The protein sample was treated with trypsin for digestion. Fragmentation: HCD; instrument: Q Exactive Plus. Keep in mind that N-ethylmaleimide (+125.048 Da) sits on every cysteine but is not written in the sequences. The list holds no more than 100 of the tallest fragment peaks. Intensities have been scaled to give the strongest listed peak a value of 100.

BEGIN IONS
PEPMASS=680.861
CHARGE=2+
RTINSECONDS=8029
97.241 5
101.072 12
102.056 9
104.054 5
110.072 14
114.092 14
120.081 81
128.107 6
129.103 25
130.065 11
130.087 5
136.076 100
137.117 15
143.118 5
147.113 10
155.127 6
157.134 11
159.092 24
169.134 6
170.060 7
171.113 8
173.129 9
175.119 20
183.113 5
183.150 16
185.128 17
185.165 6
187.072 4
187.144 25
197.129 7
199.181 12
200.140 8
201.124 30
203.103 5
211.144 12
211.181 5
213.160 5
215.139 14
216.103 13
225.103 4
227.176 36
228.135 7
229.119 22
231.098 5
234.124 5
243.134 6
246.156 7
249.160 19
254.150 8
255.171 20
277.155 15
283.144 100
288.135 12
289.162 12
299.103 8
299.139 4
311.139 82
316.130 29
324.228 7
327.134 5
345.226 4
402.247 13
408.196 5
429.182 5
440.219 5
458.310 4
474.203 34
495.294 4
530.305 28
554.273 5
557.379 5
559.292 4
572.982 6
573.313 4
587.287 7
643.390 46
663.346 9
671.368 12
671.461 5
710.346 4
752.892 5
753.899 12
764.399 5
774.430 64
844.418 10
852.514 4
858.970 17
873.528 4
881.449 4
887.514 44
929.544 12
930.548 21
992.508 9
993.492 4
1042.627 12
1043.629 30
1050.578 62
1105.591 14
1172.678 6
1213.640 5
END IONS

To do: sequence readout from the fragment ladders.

Precursor neutral mass is 1359.707 Da (m/z 680.861, charge state 2+).

y series from the C-terminal end, starting value H2O + H+ (19.018):
y1 175.119: +156.101 = R
y2 289.162: +114.043 = N
y3 402.247: +113.085 = L/I
y4 530.305: +128.058 = Q
y5 643.390: +113.085 = L/I
y6 774.430: +131.040 = M
y7 887.514: +113.084 = L/I
y8 1050.578: +163.064 = Y
y9 1213.640: +163.062 = Y
Intact peptide (MH+) less the final y ion: 147.07 = F

b-ion series, N-terminus onward, starting at 1.007 (a proton):
b2 311.139: +310.132 = possibly F + Y (order not shown)
b3 474.203: +163.064 = Y
b4 587.287: +113.084 = L/I

With a calculated mass of 1359.701 Da, FYYLMIQLNR is the matched peptide. Telling L from I takes more than these masses.

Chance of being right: 0.99
Annotation: y1 = 175.12; y2 = 289.16; y3 = 402.25; y4 = 530.31; y5 = 643.39; y6 = 774.43; y7 = 887.51; y8 = 1050.58; y9 = 1213.64; b2 = 311.14; b3 = 474.20; b4 = 587.29; a2 = 283.14; a4 = 559.29; internal LN-28 = 200.14; internal LN = 228.14; internal YL-28 = 249.16; internal YL = 277.16; internal YY-28 = 299.14; internal YY = 327.13; internal YLM = 408.20; internal YYL = 440.22; Q immonium = 101.07; M immonium = 104.05; F immonium = 120.08; Y immonium = 136.08
Likely co-fragmented peptide: WELGSDIVLVAR [z=2] - y2 = 246.16; b2 = 316.13; y3 = 345.23; y4 = 458.31; y5 = 557.38; y9 = 929.54; y10 = 1042.63